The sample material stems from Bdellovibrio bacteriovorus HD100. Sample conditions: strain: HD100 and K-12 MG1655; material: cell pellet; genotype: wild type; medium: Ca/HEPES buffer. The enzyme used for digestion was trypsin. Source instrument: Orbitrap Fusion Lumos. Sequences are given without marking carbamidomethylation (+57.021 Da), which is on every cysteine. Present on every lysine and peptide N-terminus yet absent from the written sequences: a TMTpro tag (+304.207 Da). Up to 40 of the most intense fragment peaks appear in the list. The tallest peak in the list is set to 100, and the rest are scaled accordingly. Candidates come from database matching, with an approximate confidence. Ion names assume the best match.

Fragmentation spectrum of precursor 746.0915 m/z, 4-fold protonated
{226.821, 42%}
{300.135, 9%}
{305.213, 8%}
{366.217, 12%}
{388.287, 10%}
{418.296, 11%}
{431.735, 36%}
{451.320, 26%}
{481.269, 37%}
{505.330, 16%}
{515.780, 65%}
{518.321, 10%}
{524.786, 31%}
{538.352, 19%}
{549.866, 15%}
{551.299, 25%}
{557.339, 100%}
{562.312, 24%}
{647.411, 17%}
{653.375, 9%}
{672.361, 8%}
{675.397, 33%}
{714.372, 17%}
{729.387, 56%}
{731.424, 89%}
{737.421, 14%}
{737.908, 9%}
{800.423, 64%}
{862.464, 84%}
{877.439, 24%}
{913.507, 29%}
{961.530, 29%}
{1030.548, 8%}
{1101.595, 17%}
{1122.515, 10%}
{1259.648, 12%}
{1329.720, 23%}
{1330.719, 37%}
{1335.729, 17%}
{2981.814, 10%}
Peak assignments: y(1) +K = 451.320 | y(2) +S = 538.352 | y(3) +D = 653.375 | b(3) +FDF = 714.372 | b(4) +Y = 877.439 | b(6) +MN = 1122.515 | whole tag = 305.213
Best candidate: FDFYMNPGMSESQDSGSGSDSK
ID confidence: 90%
Modifications: only the fixed ones; Chemical formula: C114[13C]14H191N27[15N]4O46S2; Error: +0.6 ppm; Matched intensity: 10%; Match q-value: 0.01; From protein: Outer membrane protein beta-barrel domain-containing protein (Bd0100, Q6MRI0); Protein positions: 452-473; Order not shown by the fragments: F1-F3, M5-N6, P7-S19